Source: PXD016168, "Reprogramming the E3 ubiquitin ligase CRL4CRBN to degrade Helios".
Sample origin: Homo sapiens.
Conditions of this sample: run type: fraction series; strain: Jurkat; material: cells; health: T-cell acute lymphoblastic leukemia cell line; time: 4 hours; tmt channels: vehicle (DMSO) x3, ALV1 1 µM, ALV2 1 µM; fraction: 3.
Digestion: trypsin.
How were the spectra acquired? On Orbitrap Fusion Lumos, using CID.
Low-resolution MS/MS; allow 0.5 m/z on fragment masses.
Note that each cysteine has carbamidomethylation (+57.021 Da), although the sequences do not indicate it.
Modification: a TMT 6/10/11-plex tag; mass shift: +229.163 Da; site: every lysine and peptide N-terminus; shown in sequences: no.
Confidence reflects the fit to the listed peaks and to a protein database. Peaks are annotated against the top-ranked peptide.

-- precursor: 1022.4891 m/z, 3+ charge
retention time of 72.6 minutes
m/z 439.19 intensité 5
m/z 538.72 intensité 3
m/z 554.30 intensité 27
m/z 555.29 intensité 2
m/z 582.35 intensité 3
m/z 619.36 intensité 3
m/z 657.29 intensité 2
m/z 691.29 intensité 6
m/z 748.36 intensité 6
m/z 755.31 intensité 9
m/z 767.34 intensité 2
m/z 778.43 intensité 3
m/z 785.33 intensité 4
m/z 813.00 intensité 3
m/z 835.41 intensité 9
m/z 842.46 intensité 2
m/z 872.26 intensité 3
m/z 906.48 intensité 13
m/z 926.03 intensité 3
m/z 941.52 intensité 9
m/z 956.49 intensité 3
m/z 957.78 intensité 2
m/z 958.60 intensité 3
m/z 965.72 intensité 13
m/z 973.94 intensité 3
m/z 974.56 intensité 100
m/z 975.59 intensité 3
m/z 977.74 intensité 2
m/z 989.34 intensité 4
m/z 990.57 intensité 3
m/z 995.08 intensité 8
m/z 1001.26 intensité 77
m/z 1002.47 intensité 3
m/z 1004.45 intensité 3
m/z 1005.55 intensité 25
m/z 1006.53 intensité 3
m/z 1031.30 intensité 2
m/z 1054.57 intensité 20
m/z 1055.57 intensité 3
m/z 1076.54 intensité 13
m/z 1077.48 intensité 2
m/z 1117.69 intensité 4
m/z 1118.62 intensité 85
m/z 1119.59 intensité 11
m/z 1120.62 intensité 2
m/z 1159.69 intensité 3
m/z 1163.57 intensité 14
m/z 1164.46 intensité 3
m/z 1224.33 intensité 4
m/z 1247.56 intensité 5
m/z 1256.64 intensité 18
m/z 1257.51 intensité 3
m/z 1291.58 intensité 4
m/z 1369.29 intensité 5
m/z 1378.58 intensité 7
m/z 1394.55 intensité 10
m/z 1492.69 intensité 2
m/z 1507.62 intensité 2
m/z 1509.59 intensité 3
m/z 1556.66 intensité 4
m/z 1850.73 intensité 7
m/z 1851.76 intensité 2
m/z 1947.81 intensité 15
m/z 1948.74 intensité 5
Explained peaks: 554.30 is y5, 691.29 is y6, 778.43 is y7, 1076.54 is y11, 538.72 is y11++, 1163.57 is y12, 582.35 is y12++, 1291.58 is y13, 1378.58 is y14, 1509.59 is y15, 755.31 is y15++, 813.00 is y16++, 1850.73 is y18, 926.03 is y18++, 1947.81 is y19, 974.56 is y19++, 1159.69 is y23++, 1224.33 is y24++, 619.36 is b3, 748.36 is b4, 906.48 is b6, 1005.55 is b7, 1118.62 is b8, 1556.66 is b12, 1256.64 is b22++, 1369.29 is b24++, 439.19 is y4-H2O, 1492.69 is y15-NH3, 965.72 is y19-H2O++, 1247.56 is b22-H2O++, 835.41 is y8 or b5, 555.29 is y5 iso1, 1006.53 is b7 iso1, 1077.48 is y11 iso1, 1119.59 is b8 iso1, 1164.46 is y12 iso1, 1851.76 is y18 iso1, 1948.74 is y19 iso1
Matches:
1. EM[+15.9949]LESAVLPPEDMSQSGPSGSHPQGPR, probability 99%
Modifications: oxidation on M2 | Calculated mass: 3064.4433 Da | Precursor mass error: +0.7 ppm | Intensity explained: 71% | Precursor neutral mass: 3064.445 Da | Residues the ladder does not order: E1-L3, S5-A6, P10-E11, G17-G20, P23-Q24, G25-R27